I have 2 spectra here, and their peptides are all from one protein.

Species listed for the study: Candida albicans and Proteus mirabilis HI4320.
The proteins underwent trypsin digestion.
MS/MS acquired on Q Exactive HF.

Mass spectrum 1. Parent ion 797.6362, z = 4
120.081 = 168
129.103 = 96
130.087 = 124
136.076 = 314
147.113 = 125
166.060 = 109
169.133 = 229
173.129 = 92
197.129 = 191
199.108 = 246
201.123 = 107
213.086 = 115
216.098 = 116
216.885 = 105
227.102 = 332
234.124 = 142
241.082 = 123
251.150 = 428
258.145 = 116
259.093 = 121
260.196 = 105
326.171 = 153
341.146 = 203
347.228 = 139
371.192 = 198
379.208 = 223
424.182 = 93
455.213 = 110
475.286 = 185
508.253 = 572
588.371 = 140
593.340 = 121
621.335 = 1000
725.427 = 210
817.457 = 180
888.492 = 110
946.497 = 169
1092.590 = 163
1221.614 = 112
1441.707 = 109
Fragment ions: {"y1 +K": 147.113, "y2 +I": 260.196, "y3 +S": 347.228, "y4 +Q": 475.286, "y5 +L": 588.371, "y6 +H": 725.427, "y7 +Y": 888.492, "y9 +GF": 1092.590, "y10 +E": 1221.614, "y12 +GY": 1441.707, "b2 +IH": 251.150, "b3 +Q": 379.208, "b4 +E": 508.253, "b5 +L": 621.335, "b7 +PV": 817.457, "b8 +E": 946.497, "y1-H2O": 129.103, "y1-NH3": 130.087, "a5": 593.340, "int PV-CO": 169.133, "int SI-CO": 173.129, "int PV": 197.129, "int TP": 199.108, "int SI": 201.123, "int NT": 216.098, "int PE": 227.102, "int EE-H2O": 241.082, "int EE": 259.093, "int PVE": 326.171, "int PEN": 341.146, "int QEL": 371.192, "int PVEE": 455.213, "imm. F": 120.081, "imm. Y": 136.076}
Possible sequences: {"IHQELPVEETPENTEGYEGFYHLQSIK": 0.99}

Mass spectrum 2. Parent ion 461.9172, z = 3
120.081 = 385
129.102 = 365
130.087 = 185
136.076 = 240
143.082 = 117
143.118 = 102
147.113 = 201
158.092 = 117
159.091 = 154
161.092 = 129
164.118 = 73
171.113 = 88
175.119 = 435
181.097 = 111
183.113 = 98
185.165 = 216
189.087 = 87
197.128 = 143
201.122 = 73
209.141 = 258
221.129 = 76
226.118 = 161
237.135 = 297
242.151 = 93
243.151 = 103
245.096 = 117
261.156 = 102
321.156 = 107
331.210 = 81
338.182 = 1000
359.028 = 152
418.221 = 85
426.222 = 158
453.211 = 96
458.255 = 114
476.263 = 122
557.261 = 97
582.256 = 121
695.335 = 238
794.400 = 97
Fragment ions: {"y1 +R": 175.119, "y2 +Y": 338.182, "y3 +D": 453.211, "y4 +E": 582.256, "y5 +L": 695.335, "y6 +V": 794.400, "b2 +HV": 237.135, "y1-NH3": 158.092, "y2-NH3": 321.156, "a2": 209.141, "int PQ": 226.118, "imm. Y": 136.076}
Possible sequences: {"HVKPQVLEDYR": 0.99}

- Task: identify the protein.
  Peptidase T (pepT, B4EVF6, Proteus mirabilis).

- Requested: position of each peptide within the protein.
  HVKPQVLEDYR (89-99), IHQELPVEETPENTEGYEGFYHLQSIK (241-267).

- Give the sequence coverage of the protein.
  38 of 414 residues; coverage 9%.